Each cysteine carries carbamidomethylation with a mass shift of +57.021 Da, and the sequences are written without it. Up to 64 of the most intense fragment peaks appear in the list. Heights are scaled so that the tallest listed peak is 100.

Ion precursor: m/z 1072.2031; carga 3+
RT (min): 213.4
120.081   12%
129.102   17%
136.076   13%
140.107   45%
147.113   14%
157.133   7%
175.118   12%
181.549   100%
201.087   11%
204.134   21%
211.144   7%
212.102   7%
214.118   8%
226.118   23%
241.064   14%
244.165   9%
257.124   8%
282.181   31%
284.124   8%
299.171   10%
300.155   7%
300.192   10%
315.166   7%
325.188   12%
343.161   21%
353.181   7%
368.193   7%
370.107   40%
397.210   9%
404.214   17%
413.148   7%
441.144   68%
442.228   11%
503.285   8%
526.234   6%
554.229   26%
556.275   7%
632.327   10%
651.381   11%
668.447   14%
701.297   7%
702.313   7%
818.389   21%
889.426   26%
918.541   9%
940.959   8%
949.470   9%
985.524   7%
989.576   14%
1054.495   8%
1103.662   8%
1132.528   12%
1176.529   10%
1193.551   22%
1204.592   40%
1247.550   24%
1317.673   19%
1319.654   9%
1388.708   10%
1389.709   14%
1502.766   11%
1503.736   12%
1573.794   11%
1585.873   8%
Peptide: AAAEVNQDYGLDPK[+56.0262]IANAIMK[+56.0262]AADEVAEGK - 0.90
Modifications: propionylation on K14 and propionylation on K21
Theoretical neutral mass: 3213.5864 Da
Matched intensity: 39%
Cleavages seen: 17 of 29
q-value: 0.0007
From protein: Fumarate hydratase, mitochondrial (FH, P07954)
Protein positions: 102-131
Order not shown by the fragments: Q7-L11, P13-I15, A16-N17, M20-K21, A23-D24, A27-E28
Fragment assignments: 1204.592 is y11, 889.426 is y9, 1247.550 is b12, 204.134 is y2, 818.389 is y8, 343.161 is b4, 1317.673 is y12, 129.102 is y1-H2O, 404.214 is y4, 1389.709 is y13 M+1, 147.113 is y1, 136.076 is imm(Y), 1132.528 is b11, 1573.794 is y15, 442.228 is b5, 651.381 is int. PK[+56.0262]IANA, 299.171 is int. IAN, 1388.708 is y13, 632.327 is y6, 949.470 is b18^2, 397.210 is int. DPK[+56.0262], 503.285 is y5, 940.959 is b18-NH3^2, 214.118 is b3, 257.124 is int. ANA, 315.166 is y3-H2O, 300.155 is int. AEV, 556.275 is b6

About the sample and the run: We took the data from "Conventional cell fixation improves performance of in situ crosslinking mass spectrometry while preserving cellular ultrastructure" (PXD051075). Species listed for the study: Escherichia coli and Homo sapiens. Experimental condition: strain: A549; material: cells; treatment: no fixation; dose: 1 mM labeling reagent; time: 30 min labeling; medium: Ham's F-12K with 10% FBS. Proteins were cut into peptides with trypsin. Note that the data were acquired on Orbitrap Eclipse with HCD fragmentation.